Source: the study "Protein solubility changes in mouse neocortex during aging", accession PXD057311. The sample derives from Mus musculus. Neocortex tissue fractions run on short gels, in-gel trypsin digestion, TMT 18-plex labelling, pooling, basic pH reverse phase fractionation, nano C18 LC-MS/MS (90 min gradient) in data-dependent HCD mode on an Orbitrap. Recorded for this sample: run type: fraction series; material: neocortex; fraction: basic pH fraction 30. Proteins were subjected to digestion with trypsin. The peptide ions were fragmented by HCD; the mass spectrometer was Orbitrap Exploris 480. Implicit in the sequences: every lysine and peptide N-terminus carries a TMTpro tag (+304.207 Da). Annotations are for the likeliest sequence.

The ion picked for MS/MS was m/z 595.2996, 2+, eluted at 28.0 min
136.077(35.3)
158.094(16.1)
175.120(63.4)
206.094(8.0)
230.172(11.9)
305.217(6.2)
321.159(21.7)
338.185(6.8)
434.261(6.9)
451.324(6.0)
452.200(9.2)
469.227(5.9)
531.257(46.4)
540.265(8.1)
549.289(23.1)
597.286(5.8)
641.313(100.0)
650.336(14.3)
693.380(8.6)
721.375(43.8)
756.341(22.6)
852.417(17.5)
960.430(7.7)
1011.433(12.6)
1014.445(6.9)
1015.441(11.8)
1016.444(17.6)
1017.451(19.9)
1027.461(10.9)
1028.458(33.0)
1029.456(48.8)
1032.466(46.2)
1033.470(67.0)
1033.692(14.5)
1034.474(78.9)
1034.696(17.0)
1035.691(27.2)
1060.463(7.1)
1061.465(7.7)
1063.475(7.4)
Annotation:
ion	m/z
Imm-Y	136.077
y1-NH3	158.094
y1	175.120
cleaved tag	305.217
y5++	321.159
y2	338.185
b1	434.261
y3-NH3	452.200
y3	469.227
y4	540.265
b2	549.289
y5	641.313
b3	650.336
a4	693.380
b4	721.375
y6	756.341
b5	852.417
Putative peptide: EDTAMYR, 0.99
Calculated monoisotopic mass: 1188.5770 Da
Precursor error: +6.5 ppm
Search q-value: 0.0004
Source protein: Polyphosphoinositide phosphatase (Fig4, Q91WF7)
Position in protein: 893-899
Neutral mass: 1188.585 Da